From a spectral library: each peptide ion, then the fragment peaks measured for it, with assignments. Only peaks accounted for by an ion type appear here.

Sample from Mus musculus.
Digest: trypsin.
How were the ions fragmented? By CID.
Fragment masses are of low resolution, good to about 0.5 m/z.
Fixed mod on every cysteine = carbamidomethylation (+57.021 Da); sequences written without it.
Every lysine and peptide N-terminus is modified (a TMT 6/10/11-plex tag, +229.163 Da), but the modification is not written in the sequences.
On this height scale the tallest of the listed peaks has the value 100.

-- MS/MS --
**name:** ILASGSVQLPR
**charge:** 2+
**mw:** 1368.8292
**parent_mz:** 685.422
m/z	Height [%]	Ion
272.20	11	y2
315.24	20	a1
343.18	46	b1
456.34	46	b2
527.32	32	b3
614.26	23	b4
676.39	55	parent-H2O 2+
756.33	19	y7
758.32	14	b6
839.40	13	b7-H2O
840.32	6	b7-H2O isotope
843.23	41	y8
844.26	6	y8 isotope
857.43	7	b7
914.39	56	y9
985.46	26	b8
1027.53	100	y10
1098.49	30	b9
1099.40	7	b9 isotope
Certainty: 99%

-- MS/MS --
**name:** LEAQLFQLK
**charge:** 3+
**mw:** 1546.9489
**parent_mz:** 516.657
m/z	Height [%]	Ion
309.27	8	y3 2+
343.19	3	b1
376.22	63	y1
377.18	9	y1 isotope
382.72	8	y4 2+
392.73	14	b5 2+
444.26	2	a2
466.32	59	b6 2+
472.24	32	b2
473.24	5	b2 isotope
489.44	44	y2
503.45	10	y6 2+
510.76	11	parent-H2O 3+
530.34	25	b7 2+
586.86	100	b8 2+
617.26	21	y3
618.34	4	y3 isotope
764.31	2	y4
784.41	26	b5
785.53	4	b5 isotope
Certainty: 99%